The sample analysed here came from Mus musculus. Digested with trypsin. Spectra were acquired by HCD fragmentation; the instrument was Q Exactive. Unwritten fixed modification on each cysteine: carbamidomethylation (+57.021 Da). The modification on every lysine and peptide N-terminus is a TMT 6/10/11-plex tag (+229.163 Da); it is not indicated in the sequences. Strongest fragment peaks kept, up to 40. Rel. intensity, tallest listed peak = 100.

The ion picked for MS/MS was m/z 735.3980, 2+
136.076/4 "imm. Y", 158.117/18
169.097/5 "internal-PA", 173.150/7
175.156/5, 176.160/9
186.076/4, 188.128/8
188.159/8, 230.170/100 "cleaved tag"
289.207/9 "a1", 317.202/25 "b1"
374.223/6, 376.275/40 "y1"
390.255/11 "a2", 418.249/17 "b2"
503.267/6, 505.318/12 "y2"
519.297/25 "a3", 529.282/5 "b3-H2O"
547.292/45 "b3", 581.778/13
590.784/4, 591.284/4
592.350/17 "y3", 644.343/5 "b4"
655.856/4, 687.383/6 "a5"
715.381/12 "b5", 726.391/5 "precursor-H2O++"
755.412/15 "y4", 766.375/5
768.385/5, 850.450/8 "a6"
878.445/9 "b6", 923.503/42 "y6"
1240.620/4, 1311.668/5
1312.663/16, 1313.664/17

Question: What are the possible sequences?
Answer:
1) STEPAYSEK | 99%

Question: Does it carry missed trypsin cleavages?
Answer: No missed cleavages.

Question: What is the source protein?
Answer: Elongation factor 1-alpha 2 (Eef1a2, P62631), residues 157 to 165.

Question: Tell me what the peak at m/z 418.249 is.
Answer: The m/z 418.249 peak is b2, meaning the first 2 residues (ST), charge 1+.

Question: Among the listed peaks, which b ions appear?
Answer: b1, b2, b3, b4, b5 and b6.